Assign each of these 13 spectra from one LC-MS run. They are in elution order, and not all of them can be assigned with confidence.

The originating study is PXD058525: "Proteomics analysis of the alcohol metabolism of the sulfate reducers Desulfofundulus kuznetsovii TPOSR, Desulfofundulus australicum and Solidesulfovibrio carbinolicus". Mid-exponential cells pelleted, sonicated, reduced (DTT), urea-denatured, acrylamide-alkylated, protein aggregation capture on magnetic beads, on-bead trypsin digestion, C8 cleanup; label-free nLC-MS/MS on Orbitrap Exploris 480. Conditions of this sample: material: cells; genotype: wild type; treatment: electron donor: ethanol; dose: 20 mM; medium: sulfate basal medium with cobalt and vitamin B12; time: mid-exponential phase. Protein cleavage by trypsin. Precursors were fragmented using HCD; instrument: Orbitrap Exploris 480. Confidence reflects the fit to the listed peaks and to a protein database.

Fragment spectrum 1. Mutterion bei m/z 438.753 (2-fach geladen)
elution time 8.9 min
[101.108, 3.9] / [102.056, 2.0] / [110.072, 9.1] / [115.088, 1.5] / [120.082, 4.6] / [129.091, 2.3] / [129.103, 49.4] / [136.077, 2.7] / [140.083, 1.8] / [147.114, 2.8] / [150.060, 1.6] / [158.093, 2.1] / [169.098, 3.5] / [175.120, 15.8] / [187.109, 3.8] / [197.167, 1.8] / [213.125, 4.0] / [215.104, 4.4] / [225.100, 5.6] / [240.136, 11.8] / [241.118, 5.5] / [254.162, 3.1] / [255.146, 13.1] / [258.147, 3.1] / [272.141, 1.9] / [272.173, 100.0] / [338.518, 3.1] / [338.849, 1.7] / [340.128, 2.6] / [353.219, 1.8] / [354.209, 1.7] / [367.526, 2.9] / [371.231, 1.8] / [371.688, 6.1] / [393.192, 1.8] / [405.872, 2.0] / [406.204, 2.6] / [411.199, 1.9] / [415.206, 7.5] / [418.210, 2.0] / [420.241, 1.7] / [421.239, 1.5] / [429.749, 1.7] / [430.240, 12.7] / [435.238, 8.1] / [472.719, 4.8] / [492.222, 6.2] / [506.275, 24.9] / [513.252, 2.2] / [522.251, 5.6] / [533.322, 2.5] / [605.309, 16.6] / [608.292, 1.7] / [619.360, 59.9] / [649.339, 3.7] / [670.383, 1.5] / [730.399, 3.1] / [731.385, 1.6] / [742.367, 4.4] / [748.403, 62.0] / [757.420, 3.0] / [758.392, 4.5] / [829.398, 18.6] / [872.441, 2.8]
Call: KELAYPR, probability 0.99
Calculated monoisotopic mass: 875.4865 Da; Share of listed intensity explained: 62%; Backbone bonds with an ion: 6 of 6; Protein match: Cytokinin riboside 5'-monophosphate phosphoribohydrolase (C3Y92_11405, A0A4P6HKT3); Residues: 71-77; Residues the ladder does not order: none
Identified fragments: 175.120: y1, 272.173: y2, 435.238: y3, 506.275: y4, 619.360: y5, 748.403: y6, 258.147: b2, 371.231: b3, 158.093: y1-NH3, 254.162: y2-H2O, 255.146: y2-NH3, 418.210: y3-NH3, 730.399: y6-H2O, 240.136: b2-H2O, 241.118: b2-NH3, 353.219: b3-H2O, 213.125: b4-NH3^2, 101.108: a1, 429.749: precursor-H2O^2, 430.240: precursor-NH3^2, 102.056: imm E, 136.077: imm Y

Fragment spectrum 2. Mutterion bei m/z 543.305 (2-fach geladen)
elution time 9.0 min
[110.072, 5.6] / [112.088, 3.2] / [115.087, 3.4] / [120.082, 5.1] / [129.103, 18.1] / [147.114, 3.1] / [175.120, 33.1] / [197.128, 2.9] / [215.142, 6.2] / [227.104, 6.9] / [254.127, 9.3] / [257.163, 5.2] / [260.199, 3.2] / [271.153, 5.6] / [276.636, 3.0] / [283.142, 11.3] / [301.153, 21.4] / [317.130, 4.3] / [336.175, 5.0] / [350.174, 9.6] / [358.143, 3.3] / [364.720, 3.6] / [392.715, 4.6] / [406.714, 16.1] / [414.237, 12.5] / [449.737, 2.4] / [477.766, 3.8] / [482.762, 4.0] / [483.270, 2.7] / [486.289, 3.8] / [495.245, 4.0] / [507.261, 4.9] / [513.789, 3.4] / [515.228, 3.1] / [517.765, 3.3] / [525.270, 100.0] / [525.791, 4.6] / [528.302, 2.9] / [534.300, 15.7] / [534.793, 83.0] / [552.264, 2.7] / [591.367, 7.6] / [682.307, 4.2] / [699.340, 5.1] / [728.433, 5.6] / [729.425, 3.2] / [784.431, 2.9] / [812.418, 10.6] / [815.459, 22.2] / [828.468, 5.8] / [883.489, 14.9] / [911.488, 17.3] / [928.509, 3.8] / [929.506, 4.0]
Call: NRSHGFLVR, probability 0.99
Calculated monoisotopic mass: 1084.5890 Da; Share of listed intensity explained: 54%; Backbone bonds with an ion: 8 of 8; Protein match: Large ribosomal subunit protein bL34 (rpmH, A0A4P6HLN0); Residues: 14-22; Residues the ladder does not order: none
Identified fragments: 175.120: y1, 591.367: y5, 728.433: y6, 364.720: y6^2, 815.459: y7, 486.289: y8^2, 271.153: b2, 495.245: b4, 552.264: b5, 276.636: b5^2, 699.340: b6, 350.174: b6^2, 812.418: b7, 406.714: b7^2, 911.488: b8, 257.163: y2-NH3, 477.766: y8-NH3^2, 254.127: b2-NH3, 682.307: b6-NH3, 784.431: a7, 883.489: a8, 534.300: precursor-H2O^2, 534.793: precursor-NH3^2, 110.072: imm H, 112.088: imm R-NH3, 120.082: imm F

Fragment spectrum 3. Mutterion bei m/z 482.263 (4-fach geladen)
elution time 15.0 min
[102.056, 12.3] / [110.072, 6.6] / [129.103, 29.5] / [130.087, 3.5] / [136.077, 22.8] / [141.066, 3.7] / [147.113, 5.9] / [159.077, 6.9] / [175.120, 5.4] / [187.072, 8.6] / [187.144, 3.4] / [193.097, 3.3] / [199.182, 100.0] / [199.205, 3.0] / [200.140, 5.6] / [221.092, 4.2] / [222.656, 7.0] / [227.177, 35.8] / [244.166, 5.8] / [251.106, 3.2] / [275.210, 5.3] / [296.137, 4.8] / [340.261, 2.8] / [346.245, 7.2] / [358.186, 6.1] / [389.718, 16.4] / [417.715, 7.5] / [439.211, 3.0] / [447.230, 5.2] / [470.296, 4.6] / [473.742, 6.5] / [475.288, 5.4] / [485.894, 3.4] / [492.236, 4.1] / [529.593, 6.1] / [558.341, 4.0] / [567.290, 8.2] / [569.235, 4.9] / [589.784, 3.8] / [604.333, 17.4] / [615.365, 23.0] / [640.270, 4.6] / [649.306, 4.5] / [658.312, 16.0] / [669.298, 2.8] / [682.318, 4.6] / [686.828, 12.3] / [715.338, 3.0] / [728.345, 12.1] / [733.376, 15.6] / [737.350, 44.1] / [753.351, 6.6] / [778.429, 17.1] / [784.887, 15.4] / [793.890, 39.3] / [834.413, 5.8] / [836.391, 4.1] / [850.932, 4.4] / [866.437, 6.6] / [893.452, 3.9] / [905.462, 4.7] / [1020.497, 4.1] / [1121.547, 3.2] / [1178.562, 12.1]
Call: IIILTGHGTDATEEEAKK, probability 0.99
Calculated monoisotopic mass: 1925.0106 Da; Share of listed intensity explained: 72%; Backbone bonds with an ion: 16 of 17; Protein match: Response regulator (C3Y92_02655, A0A4P6HGV2); Residues: 78-95; Residues the ladder does not order: none
Identified fragments: 147.113: y1, 275.210: y2, 346.245: y3, 475.288: y4, 604.333: y5, 733.376: y6, 834.413: y7, 417.715: y7^2, 905.462: y8, 1020.497: y9, 1121.547: y10, 1178.562: y11, 589.784: y11^2, 658.312: y12^2, 439.211: y12^3, 686.828: y13^2, 737.350: y14^2, 793.890: y15^2, 529.593: y15^3, 567.290: y16^3, 227.177: b2, 340.261: b3, 129.103: y1-H2O, 130.087: y1-NH3, 358.186: y6-H2O^2, 649.306: y12-H2O^2, 728.345: y14-H2O^2, 784.887: y15-H2O^2, 199.182: a2, 141.066: TG-H2O internal, 159.077: TG internal, 187.072: DA internal, 200.140: AK internal, 296.137: TGH internal, 102.056: imm E, 110.072: imm H

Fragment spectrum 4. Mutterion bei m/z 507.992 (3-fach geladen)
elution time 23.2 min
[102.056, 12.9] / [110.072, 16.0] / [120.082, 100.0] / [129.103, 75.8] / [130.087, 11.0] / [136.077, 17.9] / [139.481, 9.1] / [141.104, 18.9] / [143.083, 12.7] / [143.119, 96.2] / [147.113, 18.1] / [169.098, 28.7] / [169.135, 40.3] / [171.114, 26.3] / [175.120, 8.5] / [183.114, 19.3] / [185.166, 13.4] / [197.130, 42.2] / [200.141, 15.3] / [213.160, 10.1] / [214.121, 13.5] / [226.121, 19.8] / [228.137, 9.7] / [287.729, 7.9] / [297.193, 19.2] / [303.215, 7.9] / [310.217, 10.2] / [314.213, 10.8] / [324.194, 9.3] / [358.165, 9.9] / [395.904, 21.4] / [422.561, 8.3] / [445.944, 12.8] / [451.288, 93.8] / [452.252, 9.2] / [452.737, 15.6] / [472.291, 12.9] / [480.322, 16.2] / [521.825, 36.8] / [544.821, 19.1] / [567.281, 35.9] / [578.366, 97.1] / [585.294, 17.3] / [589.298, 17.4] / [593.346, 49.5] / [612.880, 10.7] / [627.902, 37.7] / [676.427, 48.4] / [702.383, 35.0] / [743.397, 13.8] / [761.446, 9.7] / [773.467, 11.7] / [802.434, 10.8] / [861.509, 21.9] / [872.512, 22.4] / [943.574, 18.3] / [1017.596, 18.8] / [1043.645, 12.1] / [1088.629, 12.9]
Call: GLPVIVAVNKIDRK, probability 0.99
Calculated monoisotopic mass: 1520.9402 Da; Share of listed intensity explained: 42%; Backbone bonds with an ion: 8 of 13; Protein match: Large ribosomal subunit assembly factor BipA (typA, A0A4P6HLH3); Residues: 125-138; Residues the ladder does not order: G1-L2, A7-V8, N9-D12
Identified fragments: 147.113: y1, 303.215: y2, 773.467: y6, 943.574: y8, 472.291: y8^2, 521.825: y9^2, 578.366: y10^2, 627.902: y11^2, 676.427: y12^2, 451.288: y12^3, 171.114: b2, 480.322: b5, 129.103: y1-H2O, 130.087: y1-NH3, 143.119: a2

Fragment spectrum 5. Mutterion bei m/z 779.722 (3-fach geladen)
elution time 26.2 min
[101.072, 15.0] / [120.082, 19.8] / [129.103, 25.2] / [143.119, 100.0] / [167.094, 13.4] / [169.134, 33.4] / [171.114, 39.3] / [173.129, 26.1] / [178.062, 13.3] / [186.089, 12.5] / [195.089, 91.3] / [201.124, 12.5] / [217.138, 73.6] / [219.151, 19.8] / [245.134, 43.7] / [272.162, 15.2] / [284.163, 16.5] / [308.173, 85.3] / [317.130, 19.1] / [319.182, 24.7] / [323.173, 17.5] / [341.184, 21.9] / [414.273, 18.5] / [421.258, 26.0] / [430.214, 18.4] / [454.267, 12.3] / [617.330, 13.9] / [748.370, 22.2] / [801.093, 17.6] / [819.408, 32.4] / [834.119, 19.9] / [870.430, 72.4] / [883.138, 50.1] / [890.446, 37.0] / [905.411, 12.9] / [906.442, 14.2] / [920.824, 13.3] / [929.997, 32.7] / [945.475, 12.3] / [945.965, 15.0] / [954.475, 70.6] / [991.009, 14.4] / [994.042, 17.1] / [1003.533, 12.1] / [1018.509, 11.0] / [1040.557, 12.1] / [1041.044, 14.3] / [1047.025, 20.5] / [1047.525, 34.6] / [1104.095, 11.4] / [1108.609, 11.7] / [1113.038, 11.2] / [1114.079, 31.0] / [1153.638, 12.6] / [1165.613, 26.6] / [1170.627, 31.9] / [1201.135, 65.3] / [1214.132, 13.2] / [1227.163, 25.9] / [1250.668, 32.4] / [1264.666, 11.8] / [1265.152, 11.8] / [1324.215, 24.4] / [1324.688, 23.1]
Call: IMGQPAPGHTSGEALAAMEQAAAK, probability 0.90
Calculated monoisotopic mass: 2336.1253 Da; Share of listed intensity explained: 34%; Backbone bonds with an ion: 9 of 23; Protein match: Hydrophobe/amphiphile efflux-1 family RND transporter (C3Y92_13040, A0A4P6HPS4); Residues: 825-848; Residues the ladder does not order: I1-M2, P5-A6, P7-A14, E19-K24
Identified fragments: 617.330: y6, 748.370: y7, 819.408: y8, 890.446: y9, 1003.533: y10, 870.430: y18^2, 954.475: y20^2, 1018.509: y21^2, 1047.025: y22^2, 245.134: b2, 430.214: b4, 129.103: y1-H2O, 201.124: y2-NH3, 272.162: y3-NH3, 945.475: y20-H2O^2, 945.965: y20-NH3^2, 217.138: a2, 317.130: MGQ internal, 323.173: PAPG internal, 101.072: imm Q, 1047.525: y22^2+i

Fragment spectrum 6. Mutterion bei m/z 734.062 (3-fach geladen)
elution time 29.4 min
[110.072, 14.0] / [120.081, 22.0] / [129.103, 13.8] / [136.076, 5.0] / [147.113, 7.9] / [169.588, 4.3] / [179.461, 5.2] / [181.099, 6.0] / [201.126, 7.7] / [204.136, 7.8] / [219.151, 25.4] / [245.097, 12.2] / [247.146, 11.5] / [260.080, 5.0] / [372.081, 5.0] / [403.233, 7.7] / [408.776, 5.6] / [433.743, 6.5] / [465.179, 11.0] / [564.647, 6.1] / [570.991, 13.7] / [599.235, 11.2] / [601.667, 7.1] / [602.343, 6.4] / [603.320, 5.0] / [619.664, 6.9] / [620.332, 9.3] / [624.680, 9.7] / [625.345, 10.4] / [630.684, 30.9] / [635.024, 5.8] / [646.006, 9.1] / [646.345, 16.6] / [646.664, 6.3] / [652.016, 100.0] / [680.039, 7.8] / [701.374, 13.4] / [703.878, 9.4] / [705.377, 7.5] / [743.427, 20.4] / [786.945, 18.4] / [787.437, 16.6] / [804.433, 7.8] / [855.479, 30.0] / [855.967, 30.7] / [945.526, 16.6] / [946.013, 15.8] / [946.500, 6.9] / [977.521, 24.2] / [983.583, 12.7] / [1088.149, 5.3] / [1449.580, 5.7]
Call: VFPM[+15.9949]HSPFIERIEVVAQGK, probability 0.90
Calculated monoisotopic mass: 2199.1510 Da; Share of listed intensity explained: 48%; Backbone bonds with an ion: 8 of 18; Protein match: Large ribosomal subunit protein bL19 (rplS, A0A4P6HJE3); Residues: 72-90; Residues the ladder does not order: V1-F2, P7-V15, A16-Q17
Identified fragments: 147.113: y1, 204.136: y2, 403.233: y4, 743.427: y13^2, 786.945: y14^2, 855.479: y15^2, 619.664: y16^3, 977.521: y17^2, 652.016: y17^3, 247.146: b2, 129.103: y1-H2O, 945.526: y17-CH4SO^2, 219.151: a2, 110.072: imm H, 120.081: imm F

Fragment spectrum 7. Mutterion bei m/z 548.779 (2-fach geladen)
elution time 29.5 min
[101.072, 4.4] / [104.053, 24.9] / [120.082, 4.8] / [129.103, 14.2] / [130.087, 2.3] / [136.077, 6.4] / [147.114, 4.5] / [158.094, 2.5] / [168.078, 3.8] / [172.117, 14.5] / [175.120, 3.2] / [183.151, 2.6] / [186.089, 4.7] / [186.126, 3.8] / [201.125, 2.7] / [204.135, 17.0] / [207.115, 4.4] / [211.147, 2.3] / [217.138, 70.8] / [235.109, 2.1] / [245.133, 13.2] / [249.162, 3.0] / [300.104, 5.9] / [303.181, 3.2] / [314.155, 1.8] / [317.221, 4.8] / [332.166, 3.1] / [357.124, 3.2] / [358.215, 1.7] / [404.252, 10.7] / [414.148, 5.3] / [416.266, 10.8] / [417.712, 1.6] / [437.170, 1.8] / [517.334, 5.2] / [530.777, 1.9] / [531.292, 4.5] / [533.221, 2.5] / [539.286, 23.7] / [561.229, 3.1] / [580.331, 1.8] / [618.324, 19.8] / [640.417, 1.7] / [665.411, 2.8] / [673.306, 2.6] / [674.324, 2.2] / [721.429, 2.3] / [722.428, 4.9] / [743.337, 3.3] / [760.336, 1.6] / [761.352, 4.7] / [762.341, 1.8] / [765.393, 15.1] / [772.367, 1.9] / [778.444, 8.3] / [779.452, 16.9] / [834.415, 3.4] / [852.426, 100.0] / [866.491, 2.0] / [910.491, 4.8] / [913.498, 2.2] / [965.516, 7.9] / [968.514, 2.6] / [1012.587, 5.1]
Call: MISFSDIAGR, probability 0.99
Calculated monoisotopic mass: 1095.5383 Da; Share of listed intensity explained: 57%; Backbone bonds with an ion: 8 of 9; Protein match: Fusaric acid resistance protein (C3Y92_04450, A0A4V0YQJ6); Residues: 1-10; Residues the ladder does not order: A8-G9
Identified fragments: 175.120: y1, 303.181: y3, 416.266: y4, 531.292: y5, 618.324: y6, 765.393: y7, 852.426: y8, 965.516: y9, 245.133: b2, 332.166: b3, 158.094: y1-NH3, 834.415: y8-H2O, 417.712: y8-H2O^2, 314.155: b3-H2O, 217.138: a2, 201.125: IS internal, 207.115: SF-CO internal, 235.109: SF internal, 437.170: SFSD internal, 104.053: imm M, 120.082: imm F

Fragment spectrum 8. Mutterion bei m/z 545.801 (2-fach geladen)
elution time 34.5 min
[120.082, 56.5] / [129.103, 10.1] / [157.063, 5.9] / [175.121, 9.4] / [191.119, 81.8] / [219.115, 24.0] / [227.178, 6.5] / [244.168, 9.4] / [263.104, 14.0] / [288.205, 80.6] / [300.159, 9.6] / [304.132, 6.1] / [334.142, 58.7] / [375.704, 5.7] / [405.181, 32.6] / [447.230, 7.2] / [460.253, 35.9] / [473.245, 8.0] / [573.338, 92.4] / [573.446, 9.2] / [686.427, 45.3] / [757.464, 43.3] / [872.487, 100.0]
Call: AFDAILGDLR, probability 0.99
Calculated monoisotopic mass: 1089.5819 Da; Share of listed intensity explained: 93%; Backbone bonds with an ion: 7 of 9; Protein match: Phosphate uptake regulator PhoU (C3Y92_05230, A0A4P6HJB1); Residues: 157-166; Residues the ladder does not order: A1-F2, G7-D8
Identified fragments: 175.121: y1, 288.205: y2, 460.253: y4, 573.338: y5, 686.427: y6, 757.464: y7, 872.487: y8, 219.115: b2, 334.142: b3, 405.181: b4, 191.119: a2, 227.178: IL internal, 263.104: FD internal, 300.159: DAI internal, 447.230: FDAI internal, 120.082: imm F

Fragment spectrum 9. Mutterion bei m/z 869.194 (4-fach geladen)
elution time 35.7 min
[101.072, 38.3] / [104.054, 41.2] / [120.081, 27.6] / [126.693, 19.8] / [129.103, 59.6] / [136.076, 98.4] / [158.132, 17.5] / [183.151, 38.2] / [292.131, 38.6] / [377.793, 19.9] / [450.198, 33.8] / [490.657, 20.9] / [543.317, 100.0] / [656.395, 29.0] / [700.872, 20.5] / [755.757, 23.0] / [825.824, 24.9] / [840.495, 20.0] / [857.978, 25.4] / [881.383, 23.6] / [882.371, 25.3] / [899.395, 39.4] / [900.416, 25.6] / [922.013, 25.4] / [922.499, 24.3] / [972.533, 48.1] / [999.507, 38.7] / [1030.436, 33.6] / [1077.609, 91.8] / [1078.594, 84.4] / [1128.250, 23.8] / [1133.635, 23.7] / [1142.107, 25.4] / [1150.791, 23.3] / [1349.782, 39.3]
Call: [-17.0265]-QANEAADQAM[+15.9949]YQPITYSDKPGPMLVVIPGEIK, probability 0.60
Identified fragments: 543.317: y5, 656.395: y6, 1349.782: y13, 840.495: y16^2, 922.013: y17^2, 972.533: y18^2, 1077.609: y20^2, 882.371: b9, 129.103: y1-H2O, 101.072: imm Q, 104.054: imm M, 136.076: imm Y

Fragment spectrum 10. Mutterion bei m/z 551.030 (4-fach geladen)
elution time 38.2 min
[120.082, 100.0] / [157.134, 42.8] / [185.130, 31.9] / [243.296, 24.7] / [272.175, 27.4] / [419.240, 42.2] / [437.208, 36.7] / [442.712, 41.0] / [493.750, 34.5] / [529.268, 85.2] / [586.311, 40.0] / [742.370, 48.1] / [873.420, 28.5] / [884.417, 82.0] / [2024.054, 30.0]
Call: PRIASEDDFLALMDAHFPR, probability 0.90
Calculated monoisotopic mass: 2200.0735 Da; Share of listed intensity explained: 86%; Backbone bonds with an ion: 7 of 18; Protein match: Thiamine-monophosphate kinase (thiL, A0A4P6HK76); Residues: 2-20; Residues the ladder does not order: P1-D8, F9-L10, D14-H16, P18-R19
Identified fragments: 272.175: y2, 419.240: y3, 742.370: y6, 873.420: y7, 437.208: y7^2, 493.750: y8^2, 529.268: y9^2, 884.417: b8, 442.712: b8^2, 157.134: IA-CO internal, 185.130: IA internal, 120.082: imm F

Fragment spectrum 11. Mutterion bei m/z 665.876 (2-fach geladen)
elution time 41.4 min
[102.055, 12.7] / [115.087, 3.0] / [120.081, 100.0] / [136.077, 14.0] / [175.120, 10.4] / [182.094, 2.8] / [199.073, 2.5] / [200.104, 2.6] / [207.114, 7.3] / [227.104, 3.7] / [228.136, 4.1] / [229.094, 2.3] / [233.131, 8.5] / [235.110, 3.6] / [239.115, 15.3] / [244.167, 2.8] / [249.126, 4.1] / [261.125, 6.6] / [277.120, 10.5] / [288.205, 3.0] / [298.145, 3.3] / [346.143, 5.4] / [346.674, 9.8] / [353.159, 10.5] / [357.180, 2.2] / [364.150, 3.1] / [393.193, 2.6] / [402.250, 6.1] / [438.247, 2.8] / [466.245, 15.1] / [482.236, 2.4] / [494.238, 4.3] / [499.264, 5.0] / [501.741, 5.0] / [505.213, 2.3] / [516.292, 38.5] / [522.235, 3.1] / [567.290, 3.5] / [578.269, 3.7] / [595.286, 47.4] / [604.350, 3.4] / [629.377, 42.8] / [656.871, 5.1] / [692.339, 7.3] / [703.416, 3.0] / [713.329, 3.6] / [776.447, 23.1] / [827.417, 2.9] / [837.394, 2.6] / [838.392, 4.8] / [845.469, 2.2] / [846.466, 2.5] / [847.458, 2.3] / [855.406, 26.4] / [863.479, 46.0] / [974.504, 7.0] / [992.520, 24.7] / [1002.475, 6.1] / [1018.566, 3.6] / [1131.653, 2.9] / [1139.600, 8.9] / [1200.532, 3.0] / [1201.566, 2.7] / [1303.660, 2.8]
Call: QALSDLVAAFAPK, probability 0.50
Identified fragments: 244.167: y2, 604.350: y6, 703.416: y7, 1018.566: y10, 1131.653: y11, 200.104: b2, 516.292: y5-NH3, 182.094: b2-H2O, 656.871: precursor-H2O^2, 120.081: imm F
Probable second peptide in the scan: THNLEPYFESFINNLR (3+, m/z 665.34): 175.120: y1, 239.115: b2, 288.205: y2, 353.159: b3, 402.250: y3, 466.245: b4, 595.286: b5, 629.377: y5, 692.339: b6, 776.447: y6, 855.406: b7, 863.479: y7, 992.520: y8, 1002.475: b8

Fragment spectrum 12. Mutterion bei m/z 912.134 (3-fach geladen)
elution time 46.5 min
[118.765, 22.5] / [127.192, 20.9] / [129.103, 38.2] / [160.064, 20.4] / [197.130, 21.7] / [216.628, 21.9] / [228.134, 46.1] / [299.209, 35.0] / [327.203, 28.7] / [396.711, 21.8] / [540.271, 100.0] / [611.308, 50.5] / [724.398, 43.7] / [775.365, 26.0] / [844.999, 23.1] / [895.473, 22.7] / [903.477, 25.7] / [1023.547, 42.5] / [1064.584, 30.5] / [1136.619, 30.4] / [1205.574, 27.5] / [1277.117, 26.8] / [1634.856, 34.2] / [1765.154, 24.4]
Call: IGGVPVFENGMPVADDLDALLAPHMR, probability 0.90
Calculated monoisotopic mass: 2733.3618 Da; Share of listed intensity explained: 54%; Backbone bonds with an ion: 7 of 25; Protein match: Arginine biosynthesis bifunctional protein ArgJ (argJ, A0A4P6HY75); Residues: 338-363; Residues the ladder does not order: I1-G3, P5-D16, D18-L20, P23-R26
Identified fragments: 540.271: y4, 611.308: y5, 724.398: y6, 1023.547: y9, 1136.619: y10, 228.134: b3, 327.203: b4, 895.473: b9-H2O, 299.209: a4, 197.130: VP internal

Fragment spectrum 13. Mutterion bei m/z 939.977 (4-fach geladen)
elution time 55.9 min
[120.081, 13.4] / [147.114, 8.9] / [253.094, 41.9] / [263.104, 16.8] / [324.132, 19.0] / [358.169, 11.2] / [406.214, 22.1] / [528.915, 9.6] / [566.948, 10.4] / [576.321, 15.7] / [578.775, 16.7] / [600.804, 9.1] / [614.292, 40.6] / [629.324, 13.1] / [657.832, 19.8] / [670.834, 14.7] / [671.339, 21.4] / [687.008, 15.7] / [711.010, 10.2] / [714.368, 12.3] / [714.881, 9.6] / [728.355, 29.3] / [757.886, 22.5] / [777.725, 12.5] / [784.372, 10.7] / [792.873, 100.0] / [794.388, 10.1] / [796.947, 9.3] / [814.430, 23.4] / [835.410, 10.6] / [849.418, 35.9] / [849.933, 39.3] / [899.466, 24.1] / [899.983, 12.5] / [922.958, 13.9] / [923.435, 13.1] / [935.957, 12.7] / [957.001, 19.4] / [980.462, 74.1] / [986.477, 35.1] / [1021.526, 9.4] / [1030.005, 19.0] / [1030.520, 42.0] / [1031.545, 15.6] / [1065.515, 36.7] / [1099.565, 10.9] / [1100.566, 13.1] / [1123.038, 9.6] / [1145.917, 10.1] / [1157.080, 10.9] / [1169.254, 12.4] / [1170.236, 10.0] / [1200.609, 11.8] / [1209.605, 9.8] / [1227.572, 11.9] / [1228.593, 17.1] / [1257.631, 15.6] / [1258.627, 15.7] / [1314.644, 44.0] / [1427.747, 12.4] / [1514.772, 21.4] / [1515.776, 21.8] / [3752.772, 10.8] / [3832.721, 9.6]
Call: DHAEFTRVEAAIDEIFDVALSLGGTLSGEHGIGMAK, probability 0.99
Calculated monoisotopic mass: 3755.8465 Da; Share of listed intensity explained: 80%; Backbone bonds with an ion: 22 of 35; Protein match: Glycolate oxidase subunit GlcD (C3Y92_09510, A0A4P6HL93); Residues: 387-422; Residues the ladder does not order: D1-H2, E4-A10, S27-H30, G31-I32, G33-A35
Identified fragments: 147.114: y1, 406.214: y4, 576.321: y6, 986.477: y10, 1099.565: y11, 1200.609: y12, 600.804: y12^2, 1257.631: y13, 629.324: y13^2, 1314.644: y14, 657.832: y14^2, 1427.747: y15, 714.368: y15^2, 1514.772: y16, 757.886: y16^2, 814.430: y17^2, 849.933: y18^2, 899.466: y19^2, 957.001: y20^2, 1030.520: y21^2, 253.094: b2, 324.132: b3, 578.775: b10^2, 1227.572: b11, 614.292: b11^2, 670.834: b12^2, 728.355: b13^2, 792.873: b14^2, 528.915: b14^3, 849.418: b15^2, 922.958: b16^2, 980.462: b17^2, 1030.005: b18^2, 687.008: b18^3, 1065.515: b19^2, 1021.526: y21-H2O^2, 263.104: FD internal, 120.081: imm F, 671.339: b12^2+i, 1100.566: y11+i, 1258.627: y13+i, 1515.776: y16+i